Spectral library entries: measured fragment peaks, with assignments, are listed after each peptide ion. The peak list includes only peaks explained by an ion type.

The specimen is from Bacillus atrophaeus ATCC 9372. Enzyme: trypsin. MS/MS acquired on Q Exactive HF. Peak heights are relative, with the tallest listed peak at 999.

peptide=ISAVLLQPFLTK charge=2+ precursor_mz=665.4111
120.081 / 399 <immonium F>; 129.102 / 36 <y1-H2O>; 143.118 / 164 <internal-AV-CO>; 147.112 / 64 <y1>; 159.076 / 41 <internal-SA>; 171.112 / 102 <internal-AV>; 173.128 / 155 <a2>; 183.112 / 354 <b2-H2O>;
185.164 / 51 <internal-VL-CO>; 199.180 / 96 <internal-LL-CO>; 201.123 / 799 <b2>; 213.159 / 70 <internal-VL>; 215.139 / 102 <internal-LT>; 227.174 / 93 <internal-LL>; 230.149 / 54 <y2-H2O>; 240.134 / 35 <internal-SAV-H2O>;
242.149 / 58 <internal-LQ>; 245.128 / 103 <internal-PF>; 248.159 / 161 <y2>; 254.149 / 750 <b3-H2O>; 258.144 / 304 <internal-SAV>; 272.160 / 330 <b3>; 284.197 / 102 <internal-AVL>; 343.235 / 302 <y3-H2O>;
353.218 / 123 <b4-H2O>; 355.233 / 46 <internal-LLQ>; 358.211 / 135 <y6-H2O^2>; 361.244 / 117 <y3>; 371.229 / 371 <b4>; 456.316 / 63 <a5>; 459.258 / 65 <internal-PFLT>; 466.302 / 51 <b5-H2O>;
484.314 / 145 <b5>; 486.269 / 45 <internal-LQPF>; 508.311 / 52 <y4>; 587.352 / 48 <y5-H2O>; 605.365 / 999 <y5>; 715.411 / 155 <y6-H2O>; 716.397 / 351 <y6-NH3>; 733.420 / 151 <y6>;
846.508 / 581 <y7>; 959.590 / 702 <y8>; 1058.658 / 183 <y9>; 1129.697 / 187 <y10>; 1216.731 / 154 <y11>
Confidence in the match: 0.99

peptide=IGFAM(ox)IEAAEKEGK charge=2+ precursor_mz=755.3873
120.081 / 999 <immonium F>; 129.102 / 533 <y1-H2O>; 147.112 / 161 <y1>; 171.113 / 241 <b2>; 204.134 / 474 <y2>; 315.166 / 223 <y3-H2O>; 318.182 / 459 <b3>; 333.177 / 221 <y3>;
423.165 / 189 <internal-GFAM(ox)>; 461.270 / 278 <y4>; 472.254 / 379 <b5-CH4SO>; 536.249 / 208 <b5>; 590.310 / 170 <y5>; 661.343 / 259 <y6>; 670.331 / 306 <y12^2>; 723.380 / 622 <precursor-CH4SO^2>;
732.380 / 608 <y7>; 861.433 / 896 <y8>; 974.517 / 794 <y9>; 1121.547 / 413 <y10>
Confidence in the match: 0.99

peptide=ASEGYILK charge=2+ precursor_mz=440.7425
84.045 / 94 <immonium E-H2O>; 84.081 / 389 <immonium K-NH3>; 86.097 / 537 <immonium L/I>; 101.108 / 42 <immonium K>; 102.055 / 503 <immonium E>; 129.102 / 391 <y1-H2O>; 130.086 / 286 <y1-NH3>; 131.081 / 999 <a2>;
136.075 / 226 <immonium Y>; 141.066 / 166 <b2-H2O>; 147.113 / 476 <y1>; 159.076 / 691 <b2>; 187.070 / 48 <internal-EG>; 189.087 / 296 <internal-SE-CO>; 199.071 / 159 <internal-SE-H2O>; 217.081 / 234 <internal-SE>;
221.091 / 94 <internal-GY>; 242.185 / 86 <y2-H2O>; 260.197 / 759 <y2>; 270.108 / 79 <b3-H2O>; 274.101 / 64 <internal-SEG>; 277.152 / 39 <internal-YI>; 332.124 / 56 <internal-EGY-H2O>; 334.174 / 262 <internal-GYI>;
350.134 / 257 <internal-EGY>; 373.278 / 211 <y3>; 396.220 / 37 <y7-H2O^2>; 437.165 / 71 <internal-SEGY>; 536.343 / 48 <y4>; 593.364 / 664 <y5>; 704.399 / 69 <y6-H2O>; 722.408 / 335 <y6>;
809.437 / 97 <y7>
Confidence in the match: 0.99

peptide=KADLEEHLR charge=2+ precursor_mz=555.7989
84.081 / 999 <immonium K-NH3>; 86.097 / 75 <immonium L/I>; 101.108 / 101 <a1>; 175.119 / 340 <y1>; 200.139 / 65 <b2>; 288.201 / 74 <y2>; 315.166 / 83 <b3>; 425.259 / 114 <y3>;
546.787 / 131 <precursor-H2O^2>; 547.288 / 221 <precursor-NH3^2>; 683.346 / 143 <y5>; 796.426 / 214 <y6>; 911.460 / 351 <y7>; 982.498 / 454 <y8>
Confidence in the match: 0.99

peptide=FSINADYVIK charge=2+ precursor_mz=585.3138
84.081 / 72 <immonium K-NH3>; 86.097 / 893 <immonium L/I>; 120.081 / 999 <immonium F>; 129.102 / 119 <y1-H2O>; 130.086 / 68 <y1-NH3>; 136.075 / 44 <immonium Y>; 147.112 / 141 <y1>; 173.128 / 157 <internal-SI-CO>;
183.112 / 23 <internal-SI-H2O>; 186.087 / 56 <internal-NA>; 201.123 / 53 <internal-SI>; 207.112 / 390 <a2>; 217.097 / 72 <b2-H2O>; 228.133 / 53 <internal-IN>; 235.107 / 284 <b2>; 260.195 / 126 <y2>;
263.139 / 30 <internal-YV>; 279.096 / 32 <internal-DY>; 301.112 / 54 <internal-NAD>; 315.166 / 19 <internal-SIN>; 330.179 / 70 <b3-H2O>; 350.133 / 40 <internal-ADY>; 359.265 / 88 <y3>; 378.163 / 45 <internal-DYV>;
449.201 / 56 <internal-ADYV>; 464.176 / 117 <internal-NADY>; 522.328 / 155 <y4>; 637.354 / 113 <y5>; 708.390 / 214 <y6>; 805.412 / 85 <y7-NH3>; 822.433 / 588 <y7>; 935.516 / 226 <y8>;
1022.549 / 171 <y9>
Confidence in the match: 0.99